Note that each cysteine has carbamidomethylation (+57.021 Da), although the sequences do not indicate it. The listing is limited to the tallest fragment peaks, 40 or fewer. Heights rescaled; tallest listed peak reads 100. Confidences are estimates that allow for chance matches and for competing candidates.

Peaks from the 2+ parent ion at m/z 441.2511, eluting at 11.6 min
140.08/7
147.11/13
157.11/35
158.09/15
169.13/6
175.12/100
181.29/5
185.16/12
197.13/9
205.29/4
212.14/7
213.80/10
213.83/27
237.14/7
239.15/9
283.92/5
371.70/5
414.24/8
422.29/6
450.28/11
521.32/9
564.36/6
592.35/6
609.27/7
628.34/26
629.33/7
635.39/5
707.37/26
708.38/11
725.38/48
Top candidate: RPPVAADR
Confidence in the match: 99%
Mods: none
Elemental formula: C37H64N14O11
Calculated monoisotopic mass: 880.4879 Da
Bond coverage: 6 of 7
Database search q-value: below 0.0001
Residues the ladder does not order: P3-V4
Peak annotations:
y1 175.12
y6 628.34
y7 725.38
b4 450.28
b5 521.32
b6 592.35
y1-H2O 157.11
y1-NH3 158.09
b2-NH3 237.14
a4 422.29
internal PV-CO 169.13
internal PV 197.13

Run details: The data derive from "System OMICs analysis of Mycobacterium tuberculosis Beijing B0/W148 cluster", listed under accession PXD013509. Species sampled: Mycobacterium tuberculosis. Cells grown statically in Middlebrook 7H9 with OADC, bead-beating lysis, SDS/DTT, 1D SDS-PAGE, in-gel trypsin digestion (fractionated or total load), C18 cleanup; nano-LC C18 with Q Exactive HF, data-dependent top-25 HCD. Conditions of this sample: material: cells; medium: Middlebrook 7H9 with OADC; extract: whole-cell lysate, in-gel trypsin digest. Peptides were produced with trypsin as the protease.